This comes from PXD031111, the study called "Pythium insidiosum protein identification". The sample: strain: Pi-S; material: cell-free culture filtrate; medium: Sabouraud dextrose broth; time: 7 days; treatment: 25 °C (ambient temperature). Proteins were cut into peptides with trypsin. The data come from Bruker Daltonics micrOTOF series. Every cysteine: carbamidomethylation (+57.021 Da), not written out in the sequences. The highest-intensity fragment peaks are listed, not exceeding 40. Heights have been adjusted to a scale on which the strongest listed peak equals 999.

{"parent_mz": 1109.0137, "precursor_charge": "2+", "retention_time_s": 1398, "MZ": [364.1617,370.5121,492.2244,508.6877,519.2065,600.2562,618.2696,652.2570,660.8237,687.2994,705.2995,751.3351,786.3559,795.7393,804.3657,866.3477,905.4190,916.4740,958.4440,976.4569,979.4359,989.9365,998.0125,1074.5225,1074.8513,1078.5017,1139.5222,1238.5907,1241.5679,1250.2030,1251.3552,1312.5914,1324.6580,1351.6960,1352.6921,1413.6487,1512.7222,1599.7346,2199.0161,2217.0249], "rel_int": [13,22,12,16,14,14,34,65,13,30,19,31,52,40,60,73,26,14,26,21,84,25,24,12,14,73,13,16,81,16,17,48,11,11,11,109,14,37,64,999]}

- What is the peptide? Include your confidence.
  - VSTDSGASVTAYVLDVCQGCK	high

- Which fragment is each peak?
  precursor (2217.0249), y12 (1413.6487), y8 (979.4359), y10 (1241.5679), y7 (866.3477), y9 (1078.5017), y5 (652.2570), b9 (804.3657), b9-H2O (786.3559), y11 (1312.5914), y14 (1599.7346), b7 (618.2696), y6 (751.3351), b8-H2O (687.2994), b10 (905.4190), b11-H2O (958.4440), b11 (976.4569), b8 (705.2995), b13 (1238.5907), b7-H2O (600.2562), y13 (1512.7222), b12 (1139.5222), y3 (364.1617), y4 (492.2244), b14 (1351.6960), b14 isotope (1352.6921)

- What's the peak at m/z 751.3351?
  m/z: 751.3351 | Ion: y6 | Description: the last 6 residues (VCQGCK), charge 1+

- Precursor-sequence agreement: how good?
  The error is +1.8 ppm relative to the theoretical m/z of 1109.0117.